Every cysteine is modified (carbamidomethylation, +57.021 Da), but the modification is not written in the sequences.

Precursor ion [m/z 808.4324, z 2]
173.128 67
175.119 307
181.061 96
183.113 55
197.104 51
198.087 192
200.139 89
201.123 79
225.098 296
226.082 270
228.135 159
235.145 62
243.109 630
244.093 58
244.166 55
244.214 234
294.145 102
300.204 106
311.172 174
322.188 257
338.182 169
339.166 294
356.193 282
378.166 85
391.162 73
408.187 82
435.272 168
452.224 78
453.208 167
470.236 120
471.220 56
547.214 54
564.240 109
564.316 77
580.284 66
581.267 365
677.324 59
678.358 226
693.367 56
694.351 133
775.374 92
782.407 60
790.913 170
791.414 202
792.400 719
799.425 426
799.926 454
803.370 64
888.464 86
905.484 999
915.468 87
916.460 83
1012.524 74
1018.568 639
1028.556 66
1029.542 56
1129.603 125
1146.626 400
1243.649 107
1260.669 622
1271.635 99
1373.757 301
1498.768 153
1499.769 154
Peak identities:
  175.119 y1
  200.139 int NL-CO
  225.098 b2-H2O
  226.082 b2-NH3
  228.135 int NL
  243.109 b2
  244.093 int NE
  322.188 y2
  338.182 b3-H2O
  339.166 b3-NH3
  356.193 b3
  435.272 y3
  452.224 b4-H2O
  453.208 b4-NH3
  470.236 b4
  471.220 int LNNE
  564.316 y4
  580.284 b5-H2O
  581.267 b5-NH3
  678.358 y5
  693.367 b6-H2O
  694.351 b6-NH3
  775.374 y6-NH3
  792.400 y6
  799.425 p-H2O^2+
  799.926 p-NH3^2+
  888.464 y7-NH3
  905.484 y7
  1018.568 y8
  1129.603 y9-NH3
  1146.626 y9
  1243.649 y10-NH3
  1260.669 y10
  1373.757 y11
Plausible peptides:
* QNLNQLLNNEIFR (99%)
PTMs: none
Molecular formula: C70H114N22O22
Monoisotopic mass: 1614.8478 Da
Mass error: +1.5 ppm
Backbone bonds with an ion: 11 of 12
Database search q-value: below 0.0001
Taxon: Entamoeba histolytica
Neutral mass: 1614.850 Da

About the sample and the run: The sample was obtained from Entamoeba histolytica HM-1:IMSS. Experimental condition: strain: HM-1:IMSS; material: trophozoites; genotype: HA-EhRacM overexpression; treatment: DSP crosslinking; medium: BIS medium; extract: anti-HA co-immunoprecipitation eluate. Protein cleavage by trypsin. Acquired on Orbitrap Fusion Lumos.